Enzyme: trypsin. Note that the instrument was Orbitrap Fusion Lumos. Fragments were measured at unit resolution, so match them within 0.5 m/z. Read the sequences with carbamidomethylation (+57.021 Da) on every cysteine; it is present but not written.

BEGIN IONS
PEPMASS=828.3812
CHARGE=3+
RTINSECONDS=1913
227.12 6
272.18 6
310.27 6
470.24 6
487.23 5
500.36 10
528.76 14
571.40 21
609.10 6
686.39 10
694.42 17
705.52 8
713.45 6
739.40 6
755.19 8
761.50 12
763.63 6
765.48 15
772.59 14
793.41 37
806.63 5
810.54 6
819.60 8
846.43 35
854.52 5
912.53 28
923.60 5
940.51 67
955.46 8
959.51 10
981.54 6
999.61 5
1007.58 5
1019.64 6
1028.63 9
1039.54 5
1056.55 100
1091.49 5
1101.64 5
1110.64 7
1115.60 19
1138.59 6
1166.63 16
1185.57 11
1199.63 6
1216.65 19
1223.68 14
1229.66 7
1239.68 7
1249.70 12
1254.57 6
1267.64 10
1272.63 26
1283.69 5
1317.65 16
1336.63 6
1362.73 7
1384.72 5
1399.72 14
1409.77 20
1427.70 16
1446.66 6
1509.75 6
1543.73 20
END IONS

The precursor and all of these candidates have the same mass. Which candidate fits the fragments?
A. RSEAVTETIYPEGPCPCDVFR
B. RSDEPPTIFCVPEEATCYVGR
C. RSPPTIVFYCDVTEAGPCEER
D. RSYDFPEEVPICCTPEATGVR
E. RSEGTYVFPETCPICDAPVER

E

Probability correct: 0.99
Identified fragments:
227.12 b2-17
500.36 y4
528.76 y9^2
571.40 y5
609.10 y10^2
686.39 y6
694.42 b6
705.52 b12-18^2
765.48 a7
772.59 y13^2
793.41 b7
810.54 b14-18^2
819.60 b14^2
846.43 y7
912.53 a8
940.51 b8
959.51 y8
1019.64 b9-18
1039.54 y9-17
1056.55 y9
1166.63 b10
1199.63 y10-17
1216.65 y10
1249.70 b11-18
1267.64 b11
1317.65 y11
1399.72 a12
1427.70 b12
1446.66 y12
1543.73 y13